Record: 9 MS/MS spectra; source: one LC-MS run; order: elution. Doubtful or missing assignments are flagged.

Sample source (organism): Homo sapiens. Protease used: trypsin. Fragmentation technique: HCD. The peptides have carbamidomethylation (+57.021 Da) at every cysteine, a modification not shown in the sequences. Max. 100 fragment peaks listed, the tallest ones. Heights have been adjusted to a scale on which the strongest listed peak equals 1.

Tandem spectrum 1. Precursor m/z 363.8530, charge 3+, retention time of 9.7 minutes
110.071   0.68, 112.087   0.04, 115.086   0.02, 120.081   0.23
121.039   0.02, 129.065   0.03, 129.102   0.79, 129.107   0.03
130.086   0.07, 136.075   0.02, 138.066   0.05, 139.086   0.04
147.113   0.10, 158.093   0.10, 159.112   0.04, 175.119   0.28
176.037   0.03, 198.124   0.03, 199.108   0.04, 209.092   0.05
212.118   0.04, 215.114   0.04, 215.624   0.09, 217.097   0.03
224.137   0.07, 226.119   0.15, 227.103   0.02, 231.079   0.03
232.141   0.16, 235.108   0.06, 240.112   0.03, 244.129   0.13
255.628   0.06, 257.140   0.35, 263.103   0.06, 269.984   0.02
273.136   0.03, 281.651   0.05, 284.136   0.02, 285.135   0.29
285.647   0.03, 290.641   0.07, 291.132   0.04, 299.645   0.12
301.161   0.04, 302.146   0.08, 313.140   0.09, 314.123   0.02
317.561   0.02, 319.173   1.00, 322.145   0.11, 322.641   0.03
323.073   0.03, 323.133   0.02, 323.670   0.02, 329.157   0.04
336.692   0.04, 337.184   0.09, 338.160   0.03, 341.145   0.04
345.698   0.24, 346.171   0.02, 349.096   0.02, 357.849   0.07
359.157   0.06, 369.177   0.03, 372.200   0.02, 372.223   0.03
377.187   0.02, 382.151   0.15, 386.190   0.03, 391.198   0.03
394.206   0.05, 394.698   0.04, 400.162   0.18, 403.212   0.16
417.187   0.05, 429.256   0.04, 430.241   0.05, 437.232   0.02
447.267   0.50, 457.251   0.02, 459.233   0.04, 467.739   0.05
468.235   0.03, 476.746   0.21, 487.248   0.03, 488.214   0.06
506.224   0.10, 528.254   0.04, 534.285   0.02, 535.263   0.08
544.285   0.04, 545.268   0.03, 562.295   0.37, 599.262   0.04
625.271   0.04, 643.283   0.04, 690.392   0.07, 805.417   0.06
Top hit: HFDKDKSGR (very strong, 99%)
Matched intensity: 73%
Ion assignments:
110.071 immonium H
112.087 immonium R-NH3
120.081 immonium F
158.093 y1-NH3+
175.119 y1+
215.114 y2-NH3+
215.624 y4-NH3++
224.137 y4++
232.141 y2+
235.108 FD-CO internal
244.129 DK internal
255.628 b4-H2O++
257.140 a2+
263.103 FD internal
273.136 y5-NH3++
281.651 y5++
285.135 b2+
301.161 y3-H2O+
302.146 y3-NH3+
313.140 b5-H2O++
319.173 y3+
322.145 b5++
336.692 y6-H2O++
337.184 y6-NH3++
345.698 y6++
357.849 precursor-H2O+++
359.157 DKD internal
372.223 KDK internal
377.187 b6-H2O++
382.151 b3-H2O+
386.190 b6++
391.198 FDK internal
394.206 y7-H2O++
394.698 y7-NH3++
400.162 b3+
403.212 y7++
429.256 y4-H2O+
430.241 y4-NH3+
447.267 y4+
467.739 y8-H2O++
468.235 y8-NH3++
476.746 y8++
487.248 DKDK internal
506.224 FDKD internal
528.254 b4+
544.285 y5-H2O+
545.268 y5-NH3+
562.295 y5+
625.271 b5-H2O+
643.283 b5+
690.392 y6+
805.417 y7+

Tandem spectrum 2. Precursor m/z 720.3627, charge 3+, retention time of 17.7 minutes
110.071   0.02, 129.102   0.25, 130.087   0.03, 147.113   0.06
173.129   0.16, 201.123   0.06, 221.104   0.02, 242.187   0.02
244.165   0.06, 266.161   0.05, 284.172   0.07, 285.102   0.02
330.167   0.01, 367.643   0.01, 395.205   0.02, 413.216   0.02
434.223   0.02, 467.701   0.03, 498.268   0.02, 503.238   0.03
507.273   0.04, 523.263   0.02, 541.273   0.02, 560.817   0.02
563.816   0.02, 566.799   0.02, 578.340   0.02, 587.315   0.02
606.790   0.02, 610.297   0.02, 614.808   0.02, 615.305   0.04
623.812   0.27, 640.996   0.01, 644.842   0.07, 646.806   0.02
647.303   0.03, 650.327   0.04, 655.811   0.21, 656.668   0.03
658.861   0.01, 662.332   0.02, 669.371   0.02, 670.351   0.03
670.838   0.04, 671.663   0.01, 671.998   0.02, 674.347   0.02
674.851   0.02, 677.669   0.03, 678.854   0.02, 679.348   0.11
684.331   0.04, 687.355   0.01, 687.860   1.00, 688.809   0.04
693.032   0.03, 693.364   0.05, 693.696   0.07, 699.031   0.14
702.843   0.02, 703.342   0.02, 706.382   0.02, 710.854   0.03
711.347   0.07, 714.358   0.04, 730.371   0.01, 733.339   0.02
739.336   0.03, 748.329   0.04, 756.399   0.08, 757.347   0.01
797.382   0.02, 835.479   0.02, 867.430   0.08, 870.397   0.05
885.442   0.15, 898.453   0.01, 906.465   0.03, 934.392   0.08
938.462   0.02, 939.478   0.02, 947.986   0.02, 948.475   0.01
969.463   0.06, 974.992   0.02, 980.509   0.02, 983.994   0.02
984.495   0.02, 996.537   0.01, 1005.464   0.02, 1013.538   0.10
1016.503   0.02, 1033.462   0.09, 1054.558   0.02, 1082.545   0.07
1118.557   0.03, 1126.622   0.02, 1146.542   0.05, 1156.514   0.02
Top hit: TVEM[Oxidation]RDGEVIKESKQEHK (very strong, 99%)
Matched intensity: 42%
Ion assignments:
110.071 immonium H
129.102 y1-H2O+
130.087 y1-NH3+
147.113 y1+
173.129 a2+
201.123 b2+
266.161 y2-H2O+
284.172 y2+
330.167 b3+
395.205 y3-H2O+
413.216 y3+
434.223 y7-H2O++
467.701 b8++
498.268 y8-H2O++
507.273 y8++
523.263 y4-H2O+
541.273 y4+
563.816 y9++
669.371 y5+
684.331 b6-CH4SO+
699.031 precursor-CH4SO+++
706.382 y12++
714.358 precursor-H2O+++
748.329 b6+
756.399 y6+
867.430 y7-H2O+
870.397 b8-CH4SO+
885.442 y7+
906.465 y15-H2O++
934.392 b8+
938.462 b16++
969.463 b9-CH4SO+
1005.464 a9+
1013.538 y8+
1033.462 b9+
1082.545 b10-CH4SO+
1118.557 a10+
1126.622 y9+
1146.542 b10+

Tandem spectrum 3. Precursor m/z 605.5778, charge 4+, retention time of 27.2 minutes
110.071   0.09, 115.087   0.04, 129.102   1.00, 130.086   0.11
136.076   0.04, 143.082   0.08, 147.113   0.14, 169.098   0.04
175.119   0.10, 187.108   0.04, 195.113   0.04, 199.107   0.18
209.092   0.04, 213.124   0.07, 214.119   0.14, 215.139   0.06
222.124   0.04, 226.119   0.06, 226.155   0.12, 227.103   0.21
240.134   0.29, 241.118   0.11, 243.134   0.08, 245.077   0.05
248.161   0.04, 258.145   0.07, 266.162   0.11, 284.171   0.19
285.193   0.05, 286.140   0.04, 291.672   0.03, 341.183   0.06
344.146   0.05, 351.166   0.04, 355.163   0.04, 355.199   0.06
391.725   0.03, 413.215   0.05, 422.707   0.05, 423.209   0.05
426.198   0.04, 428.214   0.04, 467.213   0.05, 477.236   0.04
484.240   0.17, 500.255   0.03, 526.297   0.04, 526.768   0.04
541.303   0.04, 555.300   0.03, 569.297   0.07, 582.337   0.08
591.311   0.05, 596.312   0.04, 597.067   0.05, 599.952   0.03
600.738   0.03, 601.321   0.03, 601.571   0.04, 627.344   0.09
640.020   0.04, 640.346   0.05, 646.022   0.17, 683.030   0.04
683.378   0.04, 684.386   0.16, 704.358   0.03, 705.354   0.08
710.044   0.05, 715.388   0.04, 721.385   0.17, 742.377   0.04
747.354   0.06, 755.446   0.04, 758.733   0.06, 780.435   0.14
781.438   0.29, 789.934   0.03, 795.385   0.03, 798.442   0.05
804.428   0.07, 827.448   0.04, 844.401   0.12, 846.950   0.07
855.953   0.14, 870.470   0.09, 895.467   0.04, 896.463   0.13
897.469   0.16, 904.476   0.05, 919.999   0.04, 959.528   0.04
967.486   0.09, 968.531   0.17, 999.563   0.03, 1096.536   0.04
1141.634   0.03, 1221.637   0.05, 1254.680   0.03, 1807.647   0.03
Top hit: KEPEPKDEVLQQKDKTLEHK (very strong, 99%)
Matched intensity: 51%
Ion assignments:
110.071 immonium H
129.102 y1-H2O+
130.086 y1-NH3+
147.113 y1+
169.098 b3-H2O++
240.134 b2-H2O+
241.118 b2-NH3+
258.145 b2+
266.162 y2-H2O+
284.171 y2+
341.183 PKD internal
344.146 DEV internal
355.199 b3+
413.215 y3+
467.213 b4-NH3+
477.236 b8++
484.240 b4+
526.297 y4+
526.768 b9++
555.300 y9-NH3++
569.297 PKDEV internal
601.321 precursor-NH3++++
601.571 precursor-NH3++++ 13C
627.344 y5+
646.022 y16+++
684.386 y11++
721.385 y18+++
755.446 y6+
789.934 y13-NH3++
798.442 y13++
846.950 y14-H2O++
855.953 y14++
870.470 y7+
919.999 y15++
959.528 y16-H2O++
968.531 y16++
1254.680 y10+

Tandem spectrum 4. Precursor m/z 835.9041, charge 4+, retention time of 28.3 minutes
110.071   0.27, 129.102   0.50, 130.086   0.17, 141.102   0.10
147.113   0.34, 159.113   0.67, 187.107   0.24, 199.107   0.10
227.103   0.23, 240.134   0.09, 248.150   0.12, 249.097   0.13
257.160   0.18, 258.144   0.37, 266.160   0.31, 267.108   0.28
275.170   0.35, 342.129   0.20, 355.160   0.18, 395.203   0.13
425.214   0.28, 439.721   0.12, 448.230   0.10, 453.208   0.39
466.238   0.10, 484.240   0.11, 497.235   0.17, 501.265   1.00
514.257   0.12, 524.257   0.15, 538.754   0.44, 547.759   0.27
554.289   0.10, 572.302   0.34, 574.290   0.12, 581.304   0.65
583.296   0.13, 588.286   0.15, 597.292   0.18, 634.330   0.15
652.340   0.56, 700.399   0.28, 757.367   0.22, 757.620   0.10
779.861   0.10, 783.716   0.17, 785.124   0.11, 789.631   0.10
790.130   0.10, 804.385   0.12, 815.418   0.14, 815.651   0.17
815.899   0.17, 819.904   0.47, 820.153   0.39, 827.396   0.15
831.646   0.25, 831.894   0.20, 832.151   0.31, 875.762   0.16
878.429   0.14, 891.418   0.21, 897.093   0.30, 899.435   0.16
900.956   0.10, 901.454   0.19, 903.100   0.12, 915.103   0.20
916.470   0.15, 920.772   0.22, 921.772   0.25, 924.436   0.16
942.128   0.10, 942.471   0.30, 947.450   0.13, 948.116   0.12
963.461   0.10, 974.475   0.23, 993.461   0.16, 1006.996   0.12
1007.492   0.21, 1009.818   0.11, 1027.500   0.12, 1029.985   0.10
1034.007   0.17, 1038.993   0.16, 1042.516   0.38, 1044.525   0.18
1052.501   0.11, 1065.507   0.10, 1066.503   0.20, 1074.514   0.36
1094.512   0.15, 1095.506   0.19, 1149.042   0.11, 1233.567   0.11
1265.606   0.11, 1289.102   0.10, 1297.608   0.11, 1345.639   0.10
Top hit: SVEHKAPEDTVAEM[Oxidation]KDRDLEQTDKAPEQK (very strong, 99%)
Matched intensity: 77%
Ion assignments:
110.071 immonium H
129.102 y1-H2O+
130.086 y1-NH3+
147.113 y1+
159.113 a2+
187.107 b2+
199.107 PE-CO internal
227.103 PE internal
249.097 EH-H2O internal
257.160 y2-H2O+
258.144 y2-NH3+
266.160 HK internal
267.108 EH internal
275.170 y2+
342.129 PED internal
355.160 PEQ internal
395.203 EHK internal
425.214 a4+
439.721 b8++
453.208 b4+
466.238 EHKA internal
484.240 y4-NH3+
497.235 b9++
501.265 y4+
514.257 y9-NH3++
538.754 b10-H2O++
547.759 b10++
554.289 y5-H2O+
572.302 y5+
581.304 b5+
588.286 b11-H2O++
597.292 b11++
634.330 b6-H2O+
652.340 b6+
700.399 y6+
815.418 y7+
819.904 precursor-CH4SO++++
820.153 precursor-CH4SO++++ 13C
831.646 precursor-NH3++++
831.894 precursor-NH3++++ 13C
832.151 precursor-NH3++++ 13C2
878.429 b8+
897.093 y23+++
899.435 y8-NH3+
900.956 y15++
901.454 y15++ 13C
916.470 y8+
920.772 y24+++
942.471 y16-CH4SO++
947.450 b25+++
963.461 y25+++
974.475 y16++
993.461 b9+
1006.996 y17-CH4SO++
1007.492 y17-CH4SO++ 13C
1027.500 y9-NH3+
1029.985 y17-H2O++
1038.993 y17++
1042.516 y18-CH4SO++
1044.525 y9+
1065.507 b28+++
1074.514 y18++
1094.512 b10+
1095.506 b10+ 13C
1149.042 b20++

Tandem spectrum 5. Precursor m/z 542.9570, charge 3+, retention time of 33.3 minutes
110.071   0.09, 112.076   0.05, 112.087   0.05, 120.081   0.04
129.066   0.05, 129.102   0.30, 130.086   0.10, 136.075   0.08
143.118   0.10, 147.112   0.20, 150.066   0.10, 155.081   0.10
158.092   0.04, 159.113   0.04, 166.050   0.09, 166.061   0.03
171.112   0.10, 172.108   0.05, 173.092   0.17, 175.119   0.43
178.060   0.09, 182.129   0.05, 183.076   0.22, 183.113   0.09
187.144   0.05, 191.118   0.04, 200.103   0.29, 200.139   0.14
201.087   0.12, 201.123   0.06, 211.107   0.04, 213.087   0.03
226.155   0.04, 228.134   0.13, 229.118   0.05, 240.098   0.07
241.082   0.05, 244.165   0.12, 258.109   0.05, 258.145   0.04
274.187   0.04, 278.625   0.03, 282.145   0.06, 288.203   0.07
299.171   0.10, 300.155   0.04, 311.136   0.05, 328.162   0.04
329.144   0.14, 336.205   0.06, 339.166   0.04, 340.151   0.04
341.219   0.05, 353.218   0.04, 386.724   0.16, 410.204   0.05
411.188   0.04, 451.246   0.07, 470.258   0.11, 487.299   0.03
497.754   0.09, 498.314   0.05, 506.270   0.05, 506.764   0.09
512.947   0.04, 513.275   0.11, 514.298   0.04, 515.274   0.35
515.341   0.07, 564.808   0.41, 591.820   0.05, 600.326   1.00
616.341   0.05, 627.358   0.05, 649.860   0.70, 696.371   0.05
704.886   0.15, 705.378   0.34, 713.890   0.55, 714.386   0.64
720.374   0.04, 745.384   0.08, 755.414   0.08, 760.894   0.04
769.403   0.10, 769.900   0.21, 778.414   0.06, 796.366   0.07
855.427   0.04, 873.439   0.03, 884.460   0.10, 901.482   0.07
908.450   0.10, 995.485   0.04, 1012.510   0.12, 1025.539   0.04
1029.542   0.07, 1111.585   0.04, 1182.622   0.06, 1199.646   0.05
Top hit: AQQ[Deamidated]VAVQEQEIARR (moderate, 70%); AQ[Deamidated]QVAVQEQEIARR (very weak, 25%)
Too few site-determining ions to place the modification firmly.
Ion assignments (first sequence):
112.087 immonium R-NH3
143.118 VA-CO internal
158.092 y1-NH3+
171.112 VA internal
172.108 a2+
175.119 y1+
183.076 b2-NH3+
200.103 b2+
200.139 VQ-CO internal
201.123 Q[Deamidated]V-CO internal
228.134 VQ internal
229.118 Q[Deamidated]V internal
258.109 QQ[Deamidated] internal
299.171 AVQ internal
300.155 Q[Deamidated]VA internal
311.136 b3-H2O+
329.144 b3+
386.724 y6++
410.204 b4-H2O+
411.188 b4-NH3+
451.246 y7++
498.314 y4-NH3+
506.270 y8-H2O++
506.764 y8-NH3++
515.274 y8++
515.341 y4+
564.808 y9++
591.820 y10-NH3++
600.326 y10++
627.358 y5-NH3+
649.860 y11++
705.378 y12-H2O++
714.386 y12++
755.414 y6-NH3+
769.403 y13-H2O++
769.900 y13-NH3++
778.414 y13++
855.427 b8+
884.460 y7-NH3+
901.482 y7+
1012.510 y8-NH3+
1029.542 y8+
1111.585 y9-NH3+
1182.622 y10-NH3+
1199.646 y10+

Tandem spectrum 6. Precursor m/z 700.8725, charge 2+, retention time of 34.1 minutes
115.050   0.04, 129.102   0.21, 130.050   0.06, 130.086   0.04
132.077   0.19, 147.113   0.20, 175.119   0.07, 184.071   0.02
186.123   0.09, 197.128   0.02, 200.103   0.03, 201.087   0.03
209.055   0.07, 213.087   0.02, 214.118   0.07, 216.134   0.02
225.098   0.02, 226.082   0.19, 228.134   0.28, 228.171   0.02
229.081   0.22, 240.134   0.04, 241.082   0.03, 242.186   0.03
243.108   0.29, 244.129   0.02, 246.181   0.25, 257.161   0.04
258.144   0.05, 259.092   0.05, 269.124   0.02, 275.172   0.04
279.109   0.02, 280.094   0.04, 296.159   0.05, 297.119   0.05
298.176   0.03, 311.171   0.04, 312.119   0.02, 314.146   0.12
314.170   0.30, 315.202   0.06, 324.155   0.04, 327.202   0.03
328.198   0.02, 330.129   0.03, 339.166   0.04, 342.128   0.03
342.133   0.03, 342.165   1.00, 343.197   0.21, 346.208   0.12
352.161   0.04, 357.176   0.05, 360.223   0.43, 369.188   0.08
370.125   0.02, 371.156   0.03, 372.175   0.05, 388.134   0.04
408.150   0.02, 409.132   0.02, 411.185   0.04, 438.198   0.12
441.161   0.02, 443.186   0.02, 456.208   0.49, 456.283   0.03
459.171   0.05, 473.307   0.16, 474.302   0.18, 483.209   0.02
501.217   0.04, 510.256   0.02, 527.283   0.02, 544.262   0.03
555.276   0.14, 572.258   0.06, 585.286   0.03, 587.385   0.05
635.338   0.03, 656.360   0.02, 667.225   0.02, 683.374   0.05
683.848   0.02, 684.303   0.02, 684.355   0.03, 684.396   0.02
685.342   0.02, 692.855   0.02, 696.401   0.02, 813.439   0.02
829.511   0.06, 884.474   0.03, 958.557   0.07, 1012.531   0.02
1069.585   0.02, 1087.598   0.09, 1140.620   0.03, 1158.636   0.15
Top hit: NQAEEELIKAQK (very strong, 99%)
Matched intensity: 30%
Ion assignments:
129.102 y1-H2O+
130.086 y1-NH3+
147.113 y1+
225.098 b2-H2O+
226.082 b2-NH3+
243.108 b2+
257.161 y2-H2O+
258.144 y2-NH3+
275.172 y2+
297.119 b3-NH3+
312.119 AEE-H2O internal
314.146 b3+
328.198 y3-H2O+
330.129 AEE internal
346.208 y3+
370.125 EEE-H2O internal
372.175 EEL internal
388.134 EEE internal
443.186 b4+
459.171 AEEE internal
474.302 y4+
501.217 EEEL internal
555.276 b10-NH3++
587.385 y5+
635.338 y11-NH3++
829.511 y7+
958.557 y8+
1069.585 y9-H2O+
1087.598 y9+
1140.620 y10-H2O+
1158.636 y10+

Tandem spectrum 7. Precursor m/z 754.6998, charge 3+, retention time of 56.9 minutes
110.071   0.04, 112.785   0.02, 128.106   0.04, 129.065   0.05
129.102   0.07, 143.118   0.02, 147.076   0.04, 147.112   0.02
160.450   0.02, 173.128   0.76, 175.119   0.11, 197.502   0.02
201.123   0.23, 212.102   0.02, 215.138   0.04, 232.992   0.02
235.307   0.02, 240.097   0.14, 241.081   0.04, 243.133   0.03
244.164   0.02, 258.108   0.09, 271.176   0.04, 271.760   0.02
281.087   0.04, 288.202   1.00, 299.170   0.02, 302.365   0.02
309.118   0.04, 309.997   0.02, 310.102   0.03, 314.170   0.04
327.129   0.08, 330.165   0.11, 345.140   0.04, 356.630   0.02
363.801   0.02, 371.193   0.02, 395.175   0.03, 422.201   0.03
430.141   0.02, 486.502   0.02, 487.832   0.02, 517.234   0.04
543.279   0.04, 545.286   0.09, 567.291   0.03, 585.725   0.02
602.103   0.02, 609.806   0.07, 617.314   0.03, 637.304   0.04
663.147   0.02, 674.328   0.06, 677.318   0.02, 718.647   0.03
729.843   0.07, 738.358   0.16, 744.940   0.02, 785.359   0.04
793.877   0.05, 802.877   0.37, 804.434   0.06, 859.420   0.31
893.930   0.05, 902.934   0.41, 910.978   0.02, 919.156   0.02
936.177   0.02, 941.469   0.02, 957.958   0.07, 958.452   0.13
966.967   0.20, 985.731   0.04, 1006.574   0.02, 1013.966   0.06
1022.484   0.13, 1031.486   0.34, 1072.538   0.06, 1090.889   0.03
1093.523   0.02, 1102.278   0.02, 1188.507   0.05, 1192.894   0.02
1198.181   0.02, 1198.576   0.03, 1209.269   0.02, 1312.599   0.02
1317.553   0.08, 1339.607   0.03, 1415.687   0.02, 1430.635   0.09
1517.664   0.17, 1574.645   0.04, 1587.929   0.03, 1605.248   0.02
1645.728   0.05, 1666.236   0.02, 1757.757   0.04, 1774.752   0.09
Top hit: SIEQSIEQEEGLN[Deamidated]RSSADLR (very strong, 99%)
Matched intensity: 69%
Ion assignments:
173.128 a2+
175.119 y1+
201.123 b2+
215.138 IE-CO internal
240.097 EQ-H2O internal
243.133 IE internal
258.108 EQ internal
271.176 y2-NH3+
288.202 y2+
327.129 EQS-H2O internal
330.165 b3+
345.140 EQS internal
371.193 IEQ internal
545.286 y10++
609.806 y11++
674.328 y12++
729.843 y13-NH3++
738.358 y13++
793.877 y14-H2O++
802.877 y14++
804.434 y7+
859.420 y15++
893.930 y16-H2O++
902.934 y16++
957.958 y17-H2O++
958.452 y17-NH3++
966.967 y17++
1022.484 y18-H2O++
1031.486 y18++
1072.538 y10-NH3+

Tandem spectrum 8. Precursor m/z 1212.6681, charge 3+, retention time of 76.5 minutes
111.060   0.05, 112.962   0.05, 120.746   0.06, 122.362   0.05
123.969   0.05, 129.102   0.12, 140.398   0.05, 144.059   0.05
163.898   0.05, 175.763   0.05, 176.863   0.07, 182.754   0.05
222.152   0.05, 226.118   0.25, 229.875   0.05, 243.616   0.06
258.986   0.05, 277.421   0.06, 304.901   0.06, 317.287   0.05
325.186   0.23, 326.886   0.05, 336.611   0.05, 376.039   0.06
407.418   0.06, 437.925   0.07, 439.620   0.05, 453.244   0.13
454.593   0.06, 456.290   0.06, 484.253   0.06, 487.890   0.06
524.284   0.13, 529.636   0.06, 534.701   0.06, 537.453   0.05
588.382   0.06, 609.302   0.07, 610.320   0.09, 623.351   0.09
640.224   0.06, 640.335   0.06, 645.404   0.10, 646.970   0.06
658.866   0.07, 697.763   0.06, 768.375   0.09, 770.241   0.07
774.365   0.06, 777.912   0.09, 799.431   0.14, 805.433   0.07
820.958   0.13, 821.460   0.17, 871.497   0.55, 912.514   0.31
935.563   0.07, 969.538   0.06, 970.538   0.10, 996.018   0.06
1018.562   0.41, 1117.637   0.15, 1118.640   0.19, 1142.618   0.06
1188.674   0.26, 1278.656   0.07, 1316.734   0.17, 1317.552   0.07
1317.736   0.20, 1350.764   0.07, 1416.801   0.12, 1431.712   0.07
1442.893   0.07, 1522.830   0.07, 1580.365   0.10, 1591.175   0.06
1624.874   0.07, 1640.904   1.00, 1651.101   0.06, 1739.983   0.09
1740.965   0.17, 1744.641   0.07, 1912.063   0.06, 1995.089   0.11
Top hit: IKQDSNLIGPEGGVLSSTVVPQVQAVFPEGALTKR at M+1 (strong, 90%)
Matched intensity: 58%
Ion assignments:
226.118 PQ internal
325.186 VPQ internal
453.244 PQVQ internal
524.284 PQVQA internal
588.382 y5+
623.351 PQVQAV internal
645.404 y6+
658.866 y12++
799.431 b7+
820.958 y15++
821.460 y15++ 13C
871.497 y8+
912.514 b8+
969.538 b9+
970.538 y18++
1018.562 y9+
1117.637 y10+
1118.640 y10+ 13C
1188.674 y11+
1316.734 y12+
1317.736 y12+ 13C
1624.874 y32-NH3++
1640.904 y15+
1739.983 y16+
1995.089 b20+

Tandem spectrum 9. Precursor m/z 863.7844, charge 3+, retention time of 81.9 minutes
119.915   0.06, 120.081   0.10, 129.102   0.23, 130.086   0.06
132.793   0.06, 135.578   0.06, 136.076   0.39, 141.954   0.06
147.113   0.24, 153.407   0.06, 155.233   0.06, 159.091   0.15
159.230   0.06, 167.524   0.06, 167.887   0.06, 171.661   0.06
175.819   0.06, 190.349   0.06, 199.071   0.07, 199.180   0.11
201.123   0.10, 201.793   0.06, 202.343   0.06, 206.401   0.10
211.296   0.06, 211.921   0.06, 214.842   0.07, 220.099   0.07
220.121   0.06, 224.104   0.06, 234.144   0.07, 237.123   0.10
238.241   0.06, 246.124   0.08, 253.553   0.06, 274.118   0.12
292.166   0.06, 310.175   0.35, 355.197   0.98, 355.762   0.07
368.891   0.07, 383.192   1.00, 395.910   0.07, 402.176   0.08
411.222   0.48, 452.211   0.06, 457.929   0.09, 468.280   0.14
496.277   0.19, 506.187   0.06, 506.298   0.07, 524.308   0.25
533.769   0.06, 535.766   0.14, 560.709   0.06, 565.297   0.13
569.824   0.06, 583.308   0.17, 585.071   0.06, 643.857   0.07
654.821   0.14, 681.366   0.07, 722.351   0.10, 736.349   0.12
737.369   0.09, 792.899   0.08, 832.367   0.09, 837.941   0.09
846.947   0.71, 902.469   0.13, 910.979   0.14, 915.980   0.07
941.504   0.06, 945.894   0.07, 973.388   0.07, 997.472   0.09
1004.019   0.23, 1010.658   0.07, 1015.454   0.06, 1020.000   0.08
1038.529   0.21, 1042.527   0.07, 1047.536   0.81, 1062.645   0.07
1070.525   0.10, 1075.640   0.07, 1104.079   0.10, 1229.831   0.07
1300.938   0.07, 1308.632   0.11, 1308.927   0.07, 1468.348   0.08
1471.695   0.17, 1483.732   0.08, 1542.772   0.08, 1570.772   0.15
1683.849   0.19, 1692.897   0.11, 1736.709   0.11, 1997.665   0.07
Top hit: [Gln->pyro-Glu]-QSALISWQPPRAEIENYVLTYK (very strong, 99%)
Matched intensity: 58%
Ion assignments:
129.102 y1-H2O+
130.086 y1-NH3+
136.076 immonium Y
147.113 y1+
159.091 immonium W
199.071 b2+
201.123 IS internal
246.124 SW-CO internal
274.118 SW internal
292.166 y2-H2O+
310.175 y2+
355.197 a4+
383.192 b4+
402.176 SWQ internal
411.222 y3+
468.280 a5+
496.277 b5+
506.298 y4-H2O+
524.308 y4+
565.297 b6-H2O+
583.308 b6+
837.941 y14-H2O++
846.947 y14++
910.979 y15++
1004.019 y16++
1038.529 y17-H2O++
1047.536 y17++
1104.079 y18++
1692.897 y14+